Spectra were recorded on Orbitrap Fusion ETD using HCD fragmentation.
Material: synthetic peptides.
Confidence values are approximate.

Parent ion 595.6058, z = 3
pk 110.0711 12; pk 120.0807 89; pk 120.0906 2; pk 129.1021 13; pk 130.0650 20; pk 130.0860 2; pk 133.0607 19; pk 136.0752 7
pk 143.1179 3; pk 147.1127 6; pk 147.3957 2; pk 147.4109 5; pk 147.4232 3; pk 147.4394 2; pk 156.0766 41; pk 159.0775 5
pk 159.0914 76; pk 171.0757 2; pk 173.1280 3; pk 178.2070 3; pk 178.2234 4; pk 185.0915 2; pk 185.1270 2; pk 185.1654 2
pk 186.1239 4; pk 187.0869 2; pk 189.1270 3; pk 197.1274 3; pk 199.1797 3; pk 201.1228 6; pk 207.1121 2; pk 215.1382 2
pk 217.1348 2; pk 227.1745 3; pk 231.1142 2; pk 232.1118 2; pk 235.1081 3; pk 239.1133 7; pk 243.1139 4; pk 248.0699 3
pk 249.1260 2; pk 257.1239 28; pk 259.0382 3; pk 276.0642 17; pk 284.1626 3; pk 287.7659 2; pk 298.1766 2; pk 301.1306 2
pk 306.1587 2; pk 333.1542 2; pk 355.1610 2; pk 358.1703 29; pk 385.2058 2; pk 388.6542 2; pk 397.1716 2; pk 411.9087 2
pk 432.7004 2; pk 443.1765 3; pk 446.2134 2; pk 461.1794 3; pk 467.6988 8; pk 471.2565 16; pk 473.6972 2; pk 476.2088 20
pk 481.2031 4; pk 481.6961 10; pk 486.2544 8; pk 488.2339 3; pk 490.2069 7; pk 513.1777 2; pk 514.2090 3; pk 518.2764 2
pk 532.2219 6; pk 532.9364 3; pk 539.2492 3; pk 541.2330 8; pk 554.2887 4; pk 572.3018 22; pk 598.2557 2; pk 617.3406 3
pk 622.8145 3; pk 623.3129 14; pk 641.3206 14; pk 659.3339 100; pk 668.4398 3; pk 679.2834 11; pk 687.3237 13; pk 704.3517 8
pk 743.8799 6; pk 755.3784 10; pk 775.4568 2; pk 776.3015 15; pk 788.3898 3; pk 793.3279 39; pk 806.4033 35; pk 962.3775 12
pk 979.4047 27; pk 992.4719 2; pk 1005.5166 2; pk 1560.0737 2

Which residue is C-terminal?
Histidine (H)

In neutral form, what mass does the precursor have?
Evaluating 3 × (m/z − 1.00728) gives 1783.796 Da.

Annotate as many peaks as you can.
  156.0766 y1
  257.1239 y2
  358.1703 y3
  471.2565 y4
  572.3018 y5
  659.3339 y6
  806.4033 y7
  992.4719 y8
  755.3784 y13++
  276.0642 b2
  461.1794 b4
  532.2219 b5
  679.2834 b6
  793.3279 b7
  397.1716 b7++
  979.4047 b8
  490.2069 b8++
  239.1133 y2-H2O
  554.2887 y5-H2O
  641.3206 y6-H2O
  788.3898 y7-H2O
  514.2090 b5-H2O
  776.3015 b7-NH3
  388.6542 b7-NH3++
  962.3775 b8-NH3
  481.2031 b8-H2O++
  481.6961 b8-NH3++
  598.2557 b10-H2O++
  248.0699 a2
  186.1239 GK internal
  197.1274 TL-H2O internal
  207.1121 FS-CO internal
  215.1382 TL internal
  235.1081 FS internal
  301.1306 NW internal
  333.1542 AFN internal
  110.0711 imm(H)
  120.0807 imm(F)
  159.0914 imm(W)

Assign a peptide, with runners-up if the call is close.
DC[Carbamidomethyl]GKAFNWFSTLTTH (near certain)

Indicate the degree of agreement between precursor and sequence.
That is an error of -1.8 ppm, since the calculated m/z is 595.6069.

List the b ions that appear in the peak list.
b2, b4, b5, b6, b7 and b8.

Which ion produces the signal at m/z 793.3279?
mz=793.3279; ion=b7; description=the first 7 residues (DCGKAFN), charge 1+